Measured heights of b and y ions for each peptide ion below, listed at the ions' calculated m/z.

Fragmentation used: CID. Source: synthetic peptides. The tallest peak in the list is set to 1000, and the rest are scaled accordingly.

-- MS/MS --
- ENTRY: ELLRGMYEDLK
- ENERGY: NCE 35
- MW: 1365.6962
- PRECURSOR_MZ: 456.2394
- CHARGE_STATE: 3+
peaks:
(243.134 10) b2
(252.637 10) y4^2
(260.197 100) y2
(334.169 230) y5^2
(375.224 40) y3
(399.689 30) y6^2
(428.199 70) y7^2
(504.266 250) y4
(506.250 330) y8^2
(554.261 70) b9^2
(562.792 90) y9^2
(569.341 20) b5
(619.334 10) y10^2
(667.330 1000) y5
(798.370 10) y6
(855.392 30) y7

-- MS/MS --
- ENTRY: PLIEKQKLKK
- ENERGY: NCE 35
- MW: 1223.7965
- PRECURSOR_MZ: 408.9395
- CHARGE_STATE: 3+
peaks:
(147.113 130) y1
(211.144 312) b2
(258.697 52) y4^2
(275.208 78) y2
(322.726 52) y5^2
(324.228 91) b3
(355.216 65) b6^2
(386.774 428) y6^2
(388.292 922) y3
(419.263 39) b7^2
(451.295 195) y7^2
(453.271 221) b4
(475.805 104) b8^2
(507.837 1000) y8^2
(516.387 117) y4
(539.853 624) b9^2
(564.379 818) y9^2
(581.366 52) b5
(644.445 39) y5
(709.424 78) b6
(950.603 39) b8

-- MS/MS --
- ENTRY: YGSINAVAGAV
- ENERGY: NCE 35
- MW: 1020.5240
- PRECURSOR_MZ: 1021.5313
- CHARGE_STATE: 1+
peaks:
(487.287 20) y6
(601.330 70) y7
(606.288 60) b6
(705.357 240) b7
(714.414 40) y8
(776.394 200) b8
(801.446 10) y9
(833.415 140) b9
(858.468 20) y10
(904.452 1000) b10

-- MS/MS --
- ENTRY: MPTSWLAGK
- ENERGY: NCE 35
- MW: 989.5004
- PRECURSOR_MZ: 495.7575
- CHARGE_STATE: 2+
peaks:
(204.134 40) y2
(229.101 120) b2
(275.171 60) y3
(330.148 70) b3
(331.187 20) y6^2
(381.711 60) y7^2
(388.255 100) y4
(417.180 20) b4
(430.237 1000) y8^2
(574.335 100) y5
(603.260 10) b5
(661.367 170) y6
(716.344 30) b6
(762.414 400) y7
(787.381 40) b7
(844.402 20) b8
(859.467 640) y8